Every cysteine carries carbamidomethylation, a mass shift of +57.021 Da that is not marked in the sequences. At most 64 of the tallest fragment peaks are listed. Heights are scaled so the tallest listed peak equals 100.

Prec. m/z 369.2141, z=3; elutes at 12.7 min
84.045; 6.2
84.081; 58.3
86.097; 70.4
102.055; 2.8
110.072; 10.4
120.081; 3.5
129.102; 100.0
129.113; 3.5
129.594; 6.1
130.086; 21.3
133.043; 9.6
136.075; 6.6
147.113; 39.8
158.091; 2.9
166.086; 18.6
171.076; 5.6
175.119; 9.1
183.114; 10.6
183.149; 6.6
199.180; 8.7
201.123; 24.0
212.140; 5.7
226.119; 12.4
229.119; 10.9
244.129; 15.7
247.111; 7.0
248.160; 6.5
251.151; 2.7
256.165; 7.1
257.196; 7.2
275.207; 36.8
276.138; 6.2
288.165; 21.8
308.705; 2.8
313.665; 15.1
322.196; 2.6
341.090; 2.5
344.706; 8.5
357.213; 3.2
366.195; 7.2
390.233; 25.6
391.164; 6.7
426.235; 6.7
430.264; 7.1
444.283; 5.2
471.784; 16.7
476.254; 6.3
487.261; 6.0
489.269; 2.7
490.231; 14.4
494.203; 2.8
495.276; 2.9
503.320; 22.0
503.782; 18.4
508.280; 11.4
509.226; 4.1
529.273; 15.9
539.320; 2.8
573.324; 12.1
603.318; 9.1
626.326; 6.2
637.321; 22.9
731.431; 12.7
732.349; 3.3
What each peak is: y1 +K (147.113) | y2 +K (275.207) | y3 +D (390.233) | y4 +L (503.320) | y5²⁺ +I (308.705) | y6 +D (731.431) | y7²⁺ +K (430.264) | y8²⁺ +M[Oxidation] (503.782) | b2 +VM[Oxidation] (247.111) | b4 +KD (490.231) | b5 +I (603.318) | y1-H2O (129.102) | y1-NH3 (130.086) | y2-H2O (257.196) | y2-NH3²⁺ (129.594) | y6-H2O²⁺ (357.213) | y8-CH4SO²⁺ (471.784) | y8-NH3²⁺ (495.276) | b2-CH4SO (183.114) | b4-CH4SO (426.235) | b5-CH4SO (539.320) | M[Oxidation]KD internal (391.164) | imm K-NH3 (84.081) | imm L/I (86.097)
Match: VM[Oxidation]KDILDKK, probability 99%
Modifications: oxidation on M2
Elemental formula: C48H88N12O15S
Calculated mass: 1104.6213 Da
Precursor error: -0.7 ppm
Matched intensity: 60%
Backbone bonds with an ion: 8 of 8

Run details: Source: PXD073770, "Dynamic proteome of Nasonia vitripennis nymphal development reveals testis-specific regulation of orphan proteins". The biological material was derived from Nasonia vitripennis. Digestion protease: trypsin. Measured on Q Exactive HF.